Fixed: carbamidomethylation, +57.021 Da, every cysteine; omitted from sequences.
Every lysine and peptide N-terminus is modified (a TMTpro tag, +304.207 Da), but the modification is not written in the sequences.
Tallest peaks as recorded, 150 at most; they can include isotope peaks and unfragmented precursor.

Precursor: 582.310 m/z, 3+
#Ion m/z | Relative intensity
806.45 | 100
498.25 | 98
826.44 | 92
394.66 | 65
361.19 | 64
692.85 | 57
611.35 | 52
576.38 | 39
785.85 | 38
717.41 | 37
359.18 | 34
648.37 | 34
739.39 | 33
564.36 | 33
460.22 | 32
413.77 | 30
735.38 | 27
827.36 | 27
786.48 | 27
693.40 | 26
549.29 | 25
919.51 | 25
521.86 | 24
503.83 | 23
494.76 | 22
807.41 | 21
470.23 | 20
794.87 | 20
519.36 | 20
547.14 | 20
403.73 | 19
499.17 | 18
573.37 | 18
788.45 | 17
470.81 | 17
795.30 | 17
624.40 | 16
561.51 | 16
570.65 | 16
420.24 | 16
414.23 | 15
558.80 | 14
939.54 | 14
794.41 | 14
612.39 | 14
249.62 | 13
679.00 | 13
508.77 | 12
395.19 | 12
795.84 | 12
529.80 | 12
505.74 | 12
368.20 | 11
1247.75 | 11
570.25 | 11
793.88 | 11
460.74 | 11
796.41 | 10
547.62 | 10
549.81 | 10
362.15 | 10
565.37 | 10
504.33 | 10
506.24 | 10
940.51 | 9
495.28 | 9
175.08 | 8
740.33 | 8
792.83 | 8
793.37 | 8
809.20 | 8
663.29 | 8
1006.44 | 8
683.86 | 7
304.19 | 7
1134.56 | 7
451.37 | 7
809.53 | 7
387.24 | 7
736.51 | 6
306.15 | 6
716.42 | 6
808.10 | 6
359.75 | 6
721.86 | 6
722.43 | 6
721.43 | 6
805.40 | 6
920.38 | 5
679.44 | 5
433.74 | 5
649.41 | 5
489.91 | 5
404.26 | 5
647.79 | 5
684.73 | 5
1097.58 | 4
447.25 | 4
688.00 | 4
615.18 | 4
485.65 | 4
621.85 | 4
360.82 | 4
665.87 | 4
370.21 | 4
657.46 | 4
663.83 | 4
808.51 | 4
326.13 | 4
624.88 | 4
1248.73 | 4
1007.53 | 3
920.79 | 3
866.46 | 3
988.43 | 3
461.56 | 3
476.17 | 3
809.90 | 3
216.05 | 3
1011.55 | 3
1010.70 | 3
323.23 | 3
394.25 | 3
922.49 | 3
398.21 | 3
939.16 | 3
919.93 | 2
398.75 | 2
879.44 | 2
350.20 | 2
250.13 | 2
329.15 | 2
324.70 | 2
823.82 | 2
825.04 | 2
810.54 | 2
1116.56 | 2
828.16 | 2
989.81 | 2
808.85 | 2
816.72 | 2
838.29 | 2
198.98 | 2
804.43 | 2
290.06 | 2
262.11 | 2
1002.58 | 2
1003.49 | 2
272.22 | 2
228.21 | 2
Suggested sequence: DVESALSQLHGER
Chance of being right: 99%
Mods: only the fixed ones
Chemical formula: C67[13C]7H122N20[15N]2O26
Calculated monoisotopic mass: 1743.9076 Da
Share of listed intensity explained: 57%
Bonds covered: 12 of 12
Source protein: Transcriptional regulator, MerR family (KY5_1110c, A0A291Q3N3)
Position in protein: 169-181
Taxon: Streptomyces formicae
Peak assignments: 175.08 y1, 304.19 y2, 361.19 y3, 498.25 y4, 249.62 y4++, 611.35 y5, 739.39 y6, 370.21 y6++, 826.44 y7, 413.77 y7++, 939.54 y8, 470.23 y8++, 505.74 y9++, 1097.58 y10, 549.29 y10++, 420.24 b1, 519.36 b2, 648.37 b3, 735.38 b4, 806.45 b5, 919.51 b6, 460.22 b6++, 503.83 b7++, 1134.56 b8, 1247.75 b9, 624.40 b9++, 692.85 b10++, 785.85 b12++, 717.41 b4-H2O, 788.45 b5-H2O, 494.76 b7-H2O++, 1116.56 b8-H2O, 558.80 b8-H2O++, 576.38 precursor-H2O+++, 362.15 y3 M+1, 499.17 y4 M+1, 612.39 y5 M+1, 649.41 b3 M+1, 736.51 b4 M+1, 740.33 y6 M+1, 807.41 b5 M+1, 827.36 y7 M+1, 940.51 y8 M+1, 1248.73 b9 M+1

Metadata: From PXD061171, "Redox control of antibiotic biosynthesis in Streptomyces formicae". Organism(s): Streptomyces formicae. The sample: material: whole-cell biomass; medium: SFM agar; time: 5 days growth. Enzyme: trypsin. The peptide ions were fragmented by CID; the mass spectrometer was Orbitrap Eclipse. Expect fragment mass errors of up to 0.5 m/z.